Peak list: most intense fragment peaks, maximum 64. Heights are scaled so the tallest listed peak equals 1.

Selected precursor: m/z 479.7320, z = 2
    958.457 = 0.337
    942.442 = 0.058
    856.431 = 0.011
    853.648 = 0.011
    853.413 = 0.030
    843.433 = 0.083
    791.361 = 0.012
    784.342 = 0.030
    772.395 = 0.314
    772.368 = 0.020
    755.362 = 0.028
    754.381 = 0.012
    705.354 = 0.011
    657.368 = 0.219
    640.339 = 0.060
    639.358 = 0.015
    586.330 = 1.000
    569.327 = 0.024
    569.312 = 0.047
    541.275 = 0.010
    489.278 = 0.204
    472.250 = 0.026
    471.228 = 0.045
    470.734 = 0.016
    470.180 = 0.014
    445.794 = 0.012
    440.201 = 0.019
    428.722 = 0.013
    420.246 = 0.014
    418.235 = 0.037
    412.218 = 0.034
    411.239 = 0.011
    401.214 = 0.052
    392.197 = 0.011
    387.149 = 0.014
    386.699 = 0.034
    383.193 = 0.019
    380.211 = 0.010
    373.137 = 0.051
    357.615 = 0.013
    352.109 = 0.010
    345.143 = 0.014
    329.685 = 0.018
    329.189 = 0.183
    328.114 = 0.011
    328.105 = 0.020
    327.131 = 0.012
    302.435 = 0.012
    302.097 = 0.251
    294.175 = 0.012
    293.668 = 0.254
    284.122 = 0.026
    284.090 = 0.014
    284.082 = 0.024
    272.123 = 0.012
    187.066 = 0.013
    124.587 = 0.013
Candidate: DADAPAKDR 99%
Mods: none
Molecular formula: C38H63N13O16
Monoisotopic mass: 957.4516 Da
Precursor error: -2.2 ppm
Matched intensity: 88%
Bonds covered: 7 of 8
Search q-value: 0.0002
Protein match: Ornithine carbamoyltransferase (argF, Q9A653)
Measured neutral mass: 957.449 Da
Cleavage: one end was not made by the enzyme
Peak identities:
586.330 → y5
958.457 → precursor
772.395 → y7
293.668 → y5(2+)
302.097 → b3
657.368 → y6
489.278 → y4
329.189 → y6(2+)
843.433 → y8
640.339 → y6-NH3
401.214 → y3-NH3
373.137 → b4
569.312 → y5-NH3
471.228 → precursor-NH3(2+)
418.235 → y3
386.699 → y7(2+)
412.218 → internal PAKD
784.342 → b8
755.362 → y7-NH3
284.122 → internal DAP
472.250 → y4-NH3
470.734 → precursor-H2O(2+)
639.358 → y6-H2O
470.180 → b5
284.090 → b3-H2O
345.143 → a4
754.381 → y7-H2O

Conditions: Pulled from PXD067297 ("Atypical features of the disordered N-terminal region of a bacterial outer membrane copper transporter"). Species sampled: Caulobacter vibrioides NA1000. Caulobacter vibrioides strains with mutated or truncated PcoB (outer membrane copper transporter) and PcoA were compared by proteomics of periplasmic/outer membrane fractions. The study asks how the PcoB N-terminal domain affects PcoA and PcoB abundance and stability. The sample: strain: NA1000; medium: PYE. Proteins were proteolysed with trypsin. The mass spectrometer was timsTOF Pro.